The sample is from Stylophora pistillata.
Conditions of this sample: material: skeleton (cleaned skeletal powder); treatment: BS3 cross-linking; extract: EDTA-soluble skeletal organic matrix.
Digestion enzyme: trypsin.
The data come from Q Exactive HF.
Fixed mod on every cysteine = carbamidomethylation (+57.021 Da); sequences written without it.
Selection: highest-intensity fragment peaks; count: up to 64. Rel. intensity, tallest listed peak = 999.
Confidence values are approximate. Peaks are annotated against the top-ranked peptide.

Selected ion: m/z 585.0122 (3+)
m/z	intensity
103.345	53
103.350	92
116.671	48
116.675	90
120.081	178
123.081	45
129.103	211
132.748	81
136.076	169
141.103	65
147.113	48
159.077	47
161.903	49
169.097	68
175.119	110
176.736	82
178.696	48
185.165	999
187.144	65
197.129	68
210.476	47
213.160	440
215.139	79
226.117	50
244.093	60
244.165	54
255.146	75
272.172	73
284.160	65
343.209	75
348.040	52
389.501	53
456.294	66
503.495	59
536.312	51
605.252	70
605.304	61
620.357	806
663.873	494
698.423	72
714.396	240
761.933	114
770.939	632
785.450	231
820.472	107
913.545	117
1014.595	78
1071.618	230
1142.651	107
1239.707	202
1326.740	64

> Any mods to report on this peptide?
None to report.

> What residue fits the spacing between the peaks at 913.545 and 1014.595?
Observed 101.050, residue mass 101.048, matched to threonine (T).

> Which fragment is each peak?
141.10 = PA-CO internal | 159.08 = GT internal | 169.10 = PA internal | 175.12 = y1 | 185.17 = a2 | 187.14 = LT-CO internal | 197.13 = LT-H2O internal | 213.16 = b2 | 215.14 = LT internal | 226.12 = PAG internal | 255.15 = y2-NH3 | 272.17 = y2 | 343.21 = y3 | 456.29 = y4 | 536.31 = y10++ | 620.36 = y12++ | 663.87 = y13++ | 698.42 = y6 | 714.40 = y14++ | 761.93 = y15-H2O++ | 770.94 = y15++ | 785.45 = y7 | 820.47 = y16++ | 913.55 = y8 | 1014.60 = y9 | 1071.62 = y10 | 1142.65 = y11 | 1239.71 = y12 | 1326.74 = y13

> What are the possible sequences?
IVLTSPAGTKSELLAPR
Estimated confidence: high

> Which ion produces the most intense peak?
Identity of m/z 185.165: a2 - the first 2 residues (IV), charge 1+, minus CO.

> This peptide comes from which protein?
PC3-like endoprotease variant B (AWC38_SpisGene18520, A0A2B4RLD7), residues 516 to 532.

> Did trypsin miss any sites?
Total missed: 1 (after K10).